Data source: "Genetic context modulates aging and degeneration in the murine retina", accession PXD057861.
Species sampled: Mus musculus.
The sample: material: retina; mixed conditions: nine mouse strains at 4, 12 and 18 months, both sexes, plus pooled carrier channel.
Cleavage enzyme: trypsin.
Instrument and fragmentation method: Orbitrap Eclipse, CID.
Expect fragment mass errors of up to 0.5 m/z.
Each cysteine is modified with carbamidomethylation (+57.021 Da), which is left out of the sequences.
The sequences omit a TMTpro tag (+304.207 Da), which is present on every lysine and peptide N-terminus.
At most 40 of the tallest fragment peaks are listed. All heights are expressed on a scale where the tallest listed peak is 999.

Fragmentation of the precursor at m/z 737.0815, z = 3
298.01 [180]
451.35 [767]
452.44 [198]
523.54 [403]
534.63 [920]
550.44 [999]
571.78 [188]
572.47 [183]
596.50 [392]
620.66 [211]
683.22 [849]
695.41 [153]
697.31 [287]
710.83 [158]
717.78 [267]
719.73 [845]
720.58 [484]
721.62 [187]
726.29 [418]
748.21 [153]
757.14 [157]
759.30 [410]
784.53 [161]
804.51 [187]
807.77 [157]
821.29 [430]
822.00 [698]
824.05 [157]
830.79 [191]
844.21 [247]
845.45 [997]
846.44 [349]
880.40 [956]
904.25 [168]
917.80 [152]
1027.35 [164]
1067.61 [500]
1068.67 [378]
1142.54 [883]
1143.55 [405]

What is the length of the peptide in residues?
14 residues in total.

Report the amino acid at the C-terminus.
K, lysine.

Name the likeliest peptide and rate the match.
* FAPPQPAEPWSFVK | 99%

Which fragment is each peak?
y1 at 451.35; b2 at 523.54; y6^2+ at 534.63; y2 at 550.44; b8^2+ at 571.78; b9^2+ or b3 at 620.66; y9^2+ at 683.22; y3 at 697.31; b11-18^2+ at 748.21; b11^2+ at 757.14; y4 at 784.53; b12^2+ at 830.79; y12^2+ at 844.21; b5 at 845.45; b5 13C at 846.44; b13^2+ at 880.40; y6 at 1067.61; y6 13C at 1068.67; b8 at 1142.54; b8 13C at 1143.55